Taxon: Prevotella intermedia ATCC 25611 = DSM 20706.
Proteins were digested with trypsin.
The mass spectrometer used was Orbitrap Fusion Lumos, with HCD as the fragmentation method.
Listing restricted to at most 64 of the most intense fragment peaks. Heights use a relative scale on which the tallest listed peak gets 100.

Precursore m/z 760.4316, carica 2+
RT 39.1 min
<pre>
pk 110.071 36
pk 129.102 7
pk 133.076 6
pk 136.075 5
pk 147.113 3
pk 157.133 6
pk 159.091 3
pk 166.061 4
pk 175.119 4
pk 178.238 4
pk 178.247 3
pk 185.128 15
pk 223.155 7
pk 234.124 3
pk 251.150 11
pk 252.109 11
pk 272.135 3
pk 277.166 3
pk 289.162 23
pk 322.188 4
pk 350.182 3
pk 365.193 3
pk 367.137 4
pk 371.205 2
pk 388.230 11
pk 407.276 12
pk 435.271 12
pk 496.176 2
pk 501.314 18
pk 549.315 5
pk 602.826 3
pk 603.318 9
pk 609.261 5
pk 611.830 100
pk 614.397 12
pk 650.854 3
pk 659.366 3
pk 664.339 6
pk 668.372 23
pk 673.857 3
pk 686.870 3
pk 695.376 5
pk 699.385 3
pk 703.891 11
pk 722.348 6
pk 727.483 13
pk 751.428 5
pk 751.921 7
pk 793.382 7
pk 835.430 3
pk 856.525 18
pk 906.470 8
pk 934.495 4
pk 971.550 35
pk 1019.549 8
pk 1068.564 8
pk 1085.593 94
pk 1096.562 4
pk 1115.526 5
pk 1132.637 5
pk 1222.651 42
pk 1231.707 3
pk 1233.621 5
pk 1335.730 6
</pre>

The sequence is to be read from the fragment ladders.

Taking the precursor at m/z 760.4316 with its charge of 2+, we get a neutral mass of 1518.849 Da.

The y-ion series, read from the C-terminus, with a start of 19.018 (water plus a proton):
y1 175.119: +156.101 = R
y ion 289.162: +114.043 = a gap consistent with N, or G + G
y ion 388.230: +99.068 = V
y ion 501.314: +113.084 = L/I
y ion 614.397: +113.083 = L/I
y ion 727.483: +113.086 = L/I
y ion 856.525: +129.042 = E
y ion 971.550: +115.025 = D
y ion 1085.593: +114.043 = N
y ion 1222.651: +137.058 = H
y ion 1335.730: +113.079 = L/I
The gap from the last y ion to the whole peptide (MH+) is 184.13, which corresponds to maybe A + L/I; order not shown

b ladder, starting at 1.007 for a proton, read from the N-terminus:
b2 185.128: +184.121 = maybe A + L/I; order not shown
b4 435.271: +250.143 = maybe H + L/I; order not shown
b5 549.315: +114.044 = N
b6 664.339: +115.024 = D
b7 793.382: +129.043 = E
b8 906.470: +113.088 = L/I
b9 1019.549: +113.079 = L/I
b10 1132.637: +113.088 = L/I
b11 1231.707: +99.070 = V
Gap between the last b ion and the whole peptide (MH+, less water): 270.14 = maybe N + R; order not shown

That gives {184.121}LHNDELLLV{114.043}R; these steps do not settle the rest. Each L may be isoleucine.

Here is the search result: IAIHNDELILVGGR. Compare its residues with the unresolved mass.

The gap of 184.121 is IA, calculated 184.121.
The gap of 114.043 is GG, calculated 114.043.
Calculated mass 1518.852 Da; observed 1518.849 Da.

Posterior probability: 0.99
Ions assigned: y11(2+) 611.830 | y10 1085.593 | y11 1222.651 | H immonium 110.071 | y9 971.550 | y3 289.162 | y12(2+) 668.372 | y8 856.525 | y5 501.314 | b2 185.128 | y7 727.483 | b4 435.271 | y6 614.397 | a4 407.276 | y4 388.230 | internal-IH 251.150 | internal-HN 252.109 | y13(2+) 703.891 | y11-NH3(2+) 603.318 | y10-NH3 1068.564 | b8 906.470 | b9 1019.549 | precursor-NH3(2+) 751.921 | internal-IH-CO 223.155 | b7 793.382 | y12 1335.730 | b6 664.339 | a2 157.133 | b5 549.315 | b10 1132.637 | precursor-H2O(2+) 751.428 | y13-NH3(2+) 695.376 | y1 175.119 | internal-AIH 322.188 | internal-HND 367.137 | internal-IHN 365.193 | y11-H2O(2+) 602.826 | y12-H2O(2+) 659.366 | y3-NH3 272.135 | b11 1231.707 | internal-HNDE 496.176 | y4-NH3 371.205